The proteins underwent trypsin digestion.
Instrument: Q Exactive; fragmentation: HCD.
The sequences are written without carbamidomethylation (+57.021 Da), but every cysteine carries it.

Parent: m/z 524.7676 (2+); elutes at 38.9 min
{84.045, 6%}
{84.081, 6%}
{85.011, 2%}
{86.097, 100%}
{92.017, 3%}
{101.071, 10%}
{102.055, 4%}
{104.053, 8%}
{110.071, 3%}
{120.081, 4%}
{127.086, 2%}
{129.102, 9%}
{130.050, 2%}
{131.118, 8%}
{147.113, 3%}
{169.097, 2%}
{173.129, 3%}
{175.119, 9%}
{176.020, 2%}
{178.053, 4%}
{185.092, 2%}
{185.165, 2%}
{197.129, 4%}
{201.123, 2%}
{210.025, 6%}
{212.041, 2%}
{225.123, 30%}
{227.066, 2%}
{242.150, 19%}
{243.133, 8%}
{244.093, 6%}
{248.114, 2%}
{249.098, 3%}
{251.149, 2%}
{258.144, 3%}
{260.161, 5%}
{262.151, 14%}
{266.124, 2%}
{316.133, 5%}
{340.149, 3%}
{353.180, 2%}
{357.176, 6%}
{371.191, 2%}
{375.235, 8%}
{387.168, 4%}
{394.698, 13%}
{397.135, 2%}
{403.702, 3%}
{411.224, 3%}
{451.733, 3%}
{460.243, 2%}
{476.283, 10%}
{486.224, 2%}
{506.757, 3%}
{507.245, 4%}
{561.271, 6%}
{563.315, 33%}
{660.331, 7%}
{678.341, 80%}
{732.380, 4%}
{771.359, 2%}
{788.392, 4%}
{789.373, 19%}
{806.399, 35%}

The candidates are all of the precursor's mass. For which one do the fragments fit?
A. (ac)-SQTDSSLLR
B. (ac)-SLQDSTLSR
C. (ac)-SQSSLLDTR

(B)
Matching the b and y ions to the spectrum gives 3 for A, 13 for B and 3 for C.

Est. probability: 99%
Assigned peaks:
84.045	imm Q-NH3
86.097	imm L/I
101.071	imm Q
102.055	a1
130.050	b1
173.129	int. LS-CO
175.119	y1
201.123	int. LS
225.123	b2-H2O
242.150	int. LQ
243.133	b2
244.093	int. QD
262.151	y2
353.180	b3-H2O
357.176	int. LQD
371.191	b3
375.235	y3
394.698	y7-H2O^2+
403.702	y7^2+
451.733	y8-NH3^2+
460.243	y8^2+
476.283	y4
486.224	b4
563.315	y5
660.331	y6-H2O
678.341	y6
788.392	y7-H2O
789.373	y7-NH3
806.399	y7